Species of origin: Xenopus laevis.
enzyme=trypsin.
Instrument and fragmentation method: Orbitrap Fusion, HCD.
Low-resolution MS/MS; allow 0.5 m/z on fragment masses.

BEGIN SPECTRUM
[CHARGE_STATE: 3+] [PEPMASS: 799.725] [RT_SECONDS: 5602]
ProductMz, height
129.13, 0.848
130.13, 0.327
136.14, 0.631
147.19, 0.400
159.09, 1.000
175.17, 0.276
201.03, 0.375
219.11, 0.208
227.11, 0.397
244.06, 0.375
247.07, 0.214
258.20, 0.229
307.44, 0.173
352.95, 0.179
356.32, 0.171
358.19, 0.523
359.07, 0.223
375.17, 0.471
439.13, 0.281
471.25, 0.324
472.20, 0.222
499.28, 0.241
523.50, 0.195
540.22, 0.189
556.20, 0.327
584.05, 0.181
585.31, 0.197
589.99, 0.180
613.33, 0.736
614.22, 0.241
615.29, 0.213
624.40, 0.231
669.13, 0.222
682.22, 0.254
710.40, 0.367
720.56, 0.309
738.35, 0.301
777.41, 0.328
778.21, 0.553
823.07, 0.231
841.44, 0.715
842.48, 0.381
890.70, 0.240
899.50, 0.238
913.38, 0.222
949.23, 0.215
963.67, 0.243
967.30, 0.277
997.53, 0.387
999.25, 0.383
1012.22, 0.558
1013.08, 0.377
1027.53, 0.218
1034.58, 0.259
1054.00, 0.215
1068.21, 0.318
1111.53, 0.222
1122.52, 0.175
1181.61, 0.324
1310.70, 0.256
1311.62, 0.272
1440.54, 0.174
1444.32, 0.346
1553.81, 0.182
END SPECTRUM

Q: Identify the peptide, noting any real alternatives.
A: MDQPEMILEEAILNHQNMIK (confidence 0.99)

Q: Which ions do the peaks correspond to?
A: 129.13: y1-H2O, 147.19: y1, 219.11: a2, 247.07: b2, 375.17: b3, 499.28: y8^2+, 556.20: y14^3+ or y9^2+, 720.56: y12^2+, 777.41: y13^2+, 963.67: y16^2+, 997.53: y8, 1012.22: y17^2+, 1181.61: y10, 1310.70: y11

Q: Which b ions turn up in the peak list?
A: b2 and b3.